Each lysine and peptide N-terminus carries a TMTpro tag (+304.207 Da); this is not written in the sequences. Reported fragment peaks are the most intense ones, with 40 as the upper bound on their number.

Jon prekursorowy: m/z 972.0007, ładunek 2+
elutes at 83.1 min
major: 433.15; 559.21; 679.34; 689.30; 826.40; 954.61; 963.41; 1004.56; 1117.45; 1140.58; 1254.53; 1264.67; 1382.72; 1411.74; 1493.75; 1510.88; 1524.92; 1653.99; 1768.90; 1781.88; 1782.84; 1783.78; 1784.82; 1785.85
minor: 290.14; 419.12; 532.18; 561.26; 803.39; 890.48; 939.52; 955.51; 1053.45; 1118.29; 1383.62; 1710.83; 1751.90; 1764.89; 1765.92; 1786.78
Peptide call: QQQNSNIFFLEDR
Match confidence: confident
Next best: none
Mods: only the fixed ones | Chemical formula: C79[13C]7H132N22[15N]2O27 | Monoisotopic mass: 1941.9869 Da | Precursor mass error: -0.0 ppm | Share of listed intensity explained: 61% | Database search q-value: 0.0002 | Protein match: Asnsd1 upstream reading frame (Asdurf, A0A494BB10) | Protein positions: 53-65 | Species: Mus musculus | Observed mass: 1941.987 Da | Order not shown by the fragments: none
Fragment assignments: 963.41 (precursor-H2O^2+), 1768.90 (b12), 1510.88 (y12), 826.40 (y6), 1264.67 (b8), 1254.53 (y10), 433.15 (b1), 679.34 (y5), 1411.74 (b9), 1653.99 (b11), 689.30 (b3), 1382.72 (y11), 1004.56 (b6), 1524.92 (b10), 1140.58 (y9), 1493.75 (y12-NH3), 561.26 (b2), 939.52 (y7), 1053.45 (y8), 890.48 (b5), 803.39 (b4), 532.18 (y4), 1383.62 (y11 iso1), 290.14 (y2), 1751.90 (b12-NH3), 419.12 (y3)

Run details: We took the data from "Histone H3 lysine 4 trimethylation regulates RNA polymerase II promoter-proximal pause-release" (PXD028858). Sample from Mus musculus. Conditions of this sample: strain: E14 embryonic stem cells, DPY30-mAID; material: cells; extract: immunoprecipitate; mixed conditions: vehicle (DMSO) 0 h and auxin 8 h; anti-RNA polymerase II and IgG control pull-downs. Cleavage enzyme: trypsin. These are CID spectra acquired on Orbitrap Fusion Lumos. MS2 resolution: low (0.5 m/z tolerance).